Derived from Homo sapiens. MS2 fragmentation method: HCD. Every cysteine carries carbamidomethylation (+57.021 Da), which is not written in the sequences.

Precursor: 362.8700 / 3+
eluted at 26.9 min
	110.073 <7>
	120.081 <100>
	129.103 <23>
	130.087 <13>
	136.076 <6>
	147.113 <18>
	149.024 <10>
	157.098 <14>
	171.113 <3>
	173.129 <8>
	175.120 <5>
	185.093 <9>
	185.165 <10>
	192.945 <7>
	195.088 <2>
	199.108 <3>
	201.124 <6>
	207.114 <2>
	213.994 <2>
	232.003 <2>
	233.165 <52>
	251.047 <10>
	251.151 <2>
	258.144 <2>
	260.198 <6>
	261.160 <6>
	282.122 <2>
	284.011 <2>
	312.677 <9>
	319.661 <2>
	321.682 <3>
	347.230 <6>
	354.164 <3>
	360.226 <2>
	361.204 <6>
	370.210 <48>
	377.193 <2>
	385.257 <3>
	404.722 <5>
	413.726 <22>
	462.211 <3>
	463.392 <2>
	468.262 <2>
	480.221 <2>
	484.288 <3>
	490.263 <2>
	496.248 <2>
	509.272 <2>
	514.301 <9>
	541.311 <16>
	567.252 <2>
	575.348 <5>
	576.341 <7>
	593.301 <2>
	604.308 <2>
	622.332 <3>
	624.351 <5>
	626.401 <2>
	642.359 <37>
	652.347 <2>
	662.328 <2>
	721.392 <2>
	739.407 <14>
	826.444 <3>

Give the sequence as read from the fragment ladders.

The neutral mass calculated from the precursor m/z 362.8700 and charge 3+ is 1085.588 Da.

y series, read from the C-terminus, beginning at water plus a proton (19.018):
y1 147.113: +128.095 = K
y2 260.198: +113.085 = L/I
y3 347.230: +87.032 = S
y4 484.288: +137.058 = H
y5 541.311: +57.023 = G
y6 642.359: +101.048 = T
y7 739.407: +97.048 = P
y8 826.444: +87.037 = S
Between the last y ion and the whole peptide (MH+): 260.15 = a gap that could be F + L/I

From these steps alone: [260.15 Da]SPTGHSLK. L is written for L/I.

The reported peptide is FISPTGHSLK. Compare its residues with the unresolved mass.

Gap 260.15 -> FI (260.152)
Its calculated mass is 1085.587 Da, and the precursor gives 1085.588.

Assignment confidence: 99%
Ions assigned:
ion	m/z
y1	147.113
y2	260.198
y3	347.230
y4	484.288
y5	541.311
y6	642.359
y6^2	321.682
y7	739.407
y7^2	370.210
y8	826.444
y8^2	413.726
b2	261.160
y1-H2O	129.103
y1-NH3	130.087
y6-H2O	624.351
y6-H2O^2	312.677
y7-H2O^2	361.204
y8-H2O^2	404.722
a2	233.165
int(SP-CO)	157.098
int(PT-CO)	171.113
int(IS-CO)	173.129
int(SP)	185.093
int(GH)	195.088
int(PT)	199.108
int(IS)	201.124
int(GHS)	282.122
int(PTGHS)	480.221
int(PTGHSL)	593.301
imm H	110.073
imm F	120.081